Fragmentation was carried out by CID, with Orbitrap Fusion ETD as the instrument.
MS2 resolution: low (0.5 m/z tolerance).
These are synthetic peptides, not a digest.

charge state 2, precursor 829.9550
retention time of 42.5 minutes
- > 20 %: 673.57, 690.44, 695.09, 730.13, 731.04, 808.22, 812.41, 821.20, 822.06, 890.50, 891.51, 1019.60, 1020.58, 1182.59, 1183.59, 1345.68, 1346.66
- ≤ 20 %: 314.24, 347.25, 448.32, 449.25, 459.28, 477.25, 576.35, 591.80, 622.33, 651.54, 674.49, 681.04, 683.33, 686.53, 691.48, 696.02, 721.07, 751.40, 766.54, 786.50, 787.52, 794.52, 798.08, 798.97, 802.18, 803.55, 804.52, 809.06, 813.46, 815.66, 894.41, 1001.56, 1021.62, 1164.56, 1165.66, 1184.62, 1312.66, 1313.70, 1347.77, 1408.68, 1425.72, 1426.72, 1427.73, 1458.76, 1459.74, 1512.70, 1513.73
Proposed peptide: SILYYESLNKTLSK (confident, 99%)
PTMs: none
Elemental formula: C76H123N17O24
Monoisotopic mass: 1657.8927 Da
Mass error: +1.7 ppm
Residues the ladder does not order: S1-I2
Annotation: 730.13 = y12++; 1182.59 = y10+; 821.20 = parent-H2O++; 673.57 = y11++; 1019.60 = y9+; 890.50 = y8+; 1183.59 = y10+ iso1; 1345.68 = y11+; 1020.58 = y9+ iso1; 891.51 = y8+ iso1; 1346.66 = y11+ iso1; 690.44 = y6+; 803.55 = y7+; 448.32 = y4+; 786.50 = y7-NH3+ or y13++; 314.24 = b3+; 1425.72 = b12+; 1426.72 = b12+ iso1; 1312.66 = b11+; 691.48 = y6+ iso1; 591.80 = y10++; 721.07 = y12-H2O++; 1313.70 = b11+ iso1; 1165.66 = y10-NH3+; 1408.68 = b12-NH3+; 459.28 = b4-H2O+; 1512.70 = b13+; 347.25 = y3+; 1458.76 = y12+; 804.52 = y7+ iso1; 751.40 = b6-H2O+; 477.25 = b4+; 1001.56 = y9-H2O+; 576.35 = y5+; 622.33 = b5-H2O+; 1513.73 = b13+ iso1; 1459.74 = y12+ iso1; 1164.56 = y10-H2O+